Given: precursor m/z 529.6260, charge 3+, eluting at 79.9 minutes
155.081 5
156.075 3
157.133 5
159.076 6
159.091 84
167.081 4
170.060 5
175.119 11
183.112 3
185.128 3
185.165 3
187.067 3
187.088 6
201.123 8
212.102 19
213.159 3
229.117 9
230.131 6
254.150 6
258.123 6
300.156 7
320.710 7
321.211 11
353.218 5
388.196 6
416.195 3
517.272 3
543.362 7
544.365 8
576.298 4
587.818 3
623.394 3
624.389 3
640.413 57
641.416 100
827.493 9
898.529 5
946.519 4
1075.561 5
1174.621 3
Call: IDALVEELKSEAAAK
Assignment confidence: 0.90
Precursor mass error: -0.1 ppm
Explained intensity: 9%
Bonds covered: 6 of 14
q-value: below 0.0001
Order taken from the database: I1-D2, E7-K9, S10-K15
Fragment annotation: 201.12 (a2), 229.12 (b2), 300.16 (b3), 576.30 (y6), 587.82 (y11++), 946.52 (y9), 1075.56 (y10), 1174.62 (y11)

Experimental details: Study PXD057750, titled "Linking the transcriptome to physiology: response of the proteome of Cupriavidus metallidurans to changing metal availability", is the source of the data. The sample derives from Cupriavidus metallidurans CH34. Cupriavidus metallidurans CH34 and its plasmid-free derivative AE104 were challenged with a toxic metal mix or starved of metals with EDTA and compared with untreated controls. Label-free bottom-up proteomics measured the proteome changes after 3 hours (1.5 cell duplications), in soluble and membrane fractions. Experimental condition: medium: Tris-buffered mineral salt medium with sodium gluconate. The digesting enzyme was trypsin. Which instrument and fragmentation? Orbitrap Exploris 480 and HCD.